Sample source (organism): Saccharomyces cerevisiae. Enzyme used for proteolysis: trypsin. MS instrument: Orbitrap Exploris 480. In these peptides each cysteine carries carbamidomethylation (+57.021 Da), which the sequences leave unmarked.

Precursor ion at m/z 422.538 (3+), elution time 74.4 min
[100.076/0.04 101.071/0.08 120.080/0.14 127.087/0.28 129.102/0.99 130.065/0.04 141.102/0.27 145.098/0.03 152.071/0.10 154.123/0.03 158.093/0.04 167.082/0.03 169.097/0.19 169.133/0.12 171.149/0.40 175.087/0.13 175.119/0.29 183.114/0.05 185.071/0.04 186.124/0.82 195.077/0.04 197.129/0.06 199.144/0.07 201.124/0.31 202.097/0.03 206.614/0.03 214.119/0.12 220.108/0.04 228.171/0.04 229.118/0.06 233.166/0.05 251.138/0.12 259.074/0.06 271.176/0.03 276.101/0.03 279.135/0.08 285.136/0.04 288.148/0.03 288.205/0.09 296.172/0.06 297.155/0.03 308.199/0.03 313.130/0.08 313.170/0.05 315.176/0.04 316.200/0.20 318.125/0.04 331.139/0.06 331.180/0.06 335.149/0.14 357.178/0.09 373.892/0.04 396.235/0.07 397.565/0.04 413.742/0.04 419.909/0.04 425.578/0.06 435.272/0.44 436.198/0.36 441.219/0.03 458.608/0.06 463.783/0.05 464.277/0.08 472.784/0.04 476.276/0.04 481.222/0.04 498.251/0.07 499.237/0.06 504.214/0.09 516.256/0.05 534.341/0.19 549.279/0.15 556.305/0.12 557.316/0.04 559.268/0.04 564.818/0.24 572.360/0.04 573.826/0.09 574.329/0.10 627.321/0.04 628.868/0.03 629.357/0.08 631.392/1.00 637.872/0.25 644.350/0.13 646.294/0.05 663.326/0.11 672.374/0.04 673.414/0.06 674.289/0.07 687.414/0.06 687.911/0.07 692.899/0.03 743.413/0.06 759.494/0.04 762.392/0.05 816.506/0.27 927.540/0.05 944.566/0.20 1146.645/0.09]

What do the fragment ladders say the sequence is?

The neutral mass is 1264.592 Da for the 3+ precursor at m/z 422.538.

With water plus a proton (19.018) as the starting point, the y ladder from the C-terminus reads:
y1 175.119: +156.101 = R
y2 335.149: +160.030 = C(+57.02)
y3 436.198: +101.049 = T
y4 549.279: +113.081 = L/I
y5 663.326: +114.047 = N
y6 762.392: +99.066 = V
Final y -> MH+: 503.21 = residues not identified by this step

b ions, from the N-terminus, starting at a proton (1.007):
b2 229.118: +228.111 = a mass that would fit D + L/I, or E + V, or M + P
b3 357.178: +128.060 = Q
b4 504.214: +147.036 = M(+15.99)

Result: [228.111 Da]QM[Oxidation]VNLTCR, incomplete where a mass is shown. Read L as L or I.

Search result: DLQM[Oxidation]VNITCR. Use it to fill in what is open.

228.111 Da is DL, whose residues add up to 228.111.
Peptide mass: 1264.590 Da (calculated).

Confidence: near certain
Annotated peaks: 101.071 imm Q; 158.093 y(1)-NH3; 175.119 y(1); 201.124 a(2); 229.118 b(2); 318.125 y(2)-NH3; 335.149 y(2); 357.178 b(3); 436.198 y(3); 504.214 b(4); 549.279 y(4); 646.294 y(5)-NH3; 663.326 y(5); 762.392 y(6)